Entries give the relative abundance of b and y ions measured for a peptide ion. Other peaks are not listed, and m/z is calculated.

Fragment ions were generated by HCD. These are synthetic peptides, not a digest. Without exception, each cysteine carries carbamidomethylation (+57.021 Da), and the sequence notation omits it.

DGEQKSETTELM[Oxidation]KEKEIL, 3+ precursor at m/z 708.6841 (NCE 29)
132.102  0.733 = y1
173.056  0.267 = b2
245.186  0.733 = y2
302.098  0.667 = b3
380.234  0.067 = y6²⁺
430.157  0.400 = b4
438.191  0.133 = b8²⁺
453.752  0.133 = y7²⁺
488.715  0.067 = b9²⁺
502.324  0.200 = y4
510.294  0.267 = y8²⁺
553.236  0.267 = b10²⁺
558.252  0.133 = b5
609.778  0.133 = b11²⁺
625.339  0.067 = y10²⁺
631.366  0.200 = y5
675.863  0.133 = y11²⁺
759.461  0.333 = y6
774.326  0.333 = b7
783.900  0.467 = y13²⁺
811.864  0.333 = b14²⁺
847.948  0.267 = y14²⁺
875.374  0.400 = b8
875.912  0.400 = b15²⁺
906.496  0.267 = y7
940.433  1.000 = b16²⁺
976.422  0.200 = b9
996.975  0.267 = b17²⁺
1019.581  0.133 = y8
1105.464  0.467 = b10
1218.548  0.133 = b11

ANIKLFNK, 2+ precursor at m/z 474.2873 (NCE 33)
147.113  0.270 = y1
186.087  1.000 = b2
261.156  0.370 = y2
299.171  0.120 = b3
325.205  0.020 = y5²⁺
381.747  0.100 = y6²⁺
408.224  0.360 = y3
427.266  0.040 = b4
438.769  0.160 = y7²⁺
521.308  0.560 = y4
540.350  0.150 = b5
649.403  0.700 = y5
687.419  0.090 = b6
762.487  0.310 = y6
801.462  0.020 = b7
876.530  0.050 = y7

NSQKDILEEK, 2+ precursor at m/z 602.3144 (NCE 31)
147.113  1.000 = y1
202.082  0.170 = b2
276.155  0.670 = y2
330.141  0.110 = b3
405.198  0.230 = y3
501.777  0.090 = y8²⁺
518.282  0.240 = y4
545.293  0.460 = y9²⁺
573.263  0.190 = b5
631.366  0.190 = y5
686.347  0.200 = b6
746.393  0.440 = y6
799.431  0.170 = b7
874.488  0.480 = y7
928.473  0.180 = b8
1002.547  0.120 = y8
1057.516  0.100 = b9

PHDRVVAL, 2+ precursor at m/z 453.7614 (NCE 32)
132.102  0.230 = y1
203.139  0.160 = y2
235.119  0.310 = b2
253.627  0.150 = b4²⁺
303.161  0.280 = b5²⁺
350.146  0.020 = b3
352.696  0.410 = b6²⁺
388.214  0.210 = b7²⁺
405.235  1.000 = y7²⁺
506.247  0.090 = b4
557.377  0.170 = y5
605.315  0.170 = b5
672.404  0.820 = y6
704.384  0.190 = b6
775.421  0.160 = b7
809.463  0.720 = y7

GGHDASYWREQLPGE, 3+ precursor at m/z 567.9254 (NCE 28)
148.060  0.140 = y1
205.082  0.050 = y2
252.109  0.050 = b3
302.135  0.890 = y3
367.136  0.070 = b4
415.219  0.050 = y4
438.173  0.070 = b5
515.728  0.030 = b9²⁺
525.205  0.030 = b6
580.249  0.060 = b10²⁺
644.279  1.000 = b11²⁺
688.269  0.020 = b7
700.821  0.740 = b12²⁺
777.858  0.070 = b14²⁺
1287.550  0.020 = b11

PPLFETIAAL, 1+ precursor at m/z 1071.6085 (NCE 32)
195.113  0.120 = b2
308.197  0.620 = b3
455.265  0.760 = b4
584.308  0.960 = b5
685.356  1.000 = b6
798.440  0.560 = b7
869.477  0.530 = b8
940.514  0.250 = b9
974.556  0.020 = y9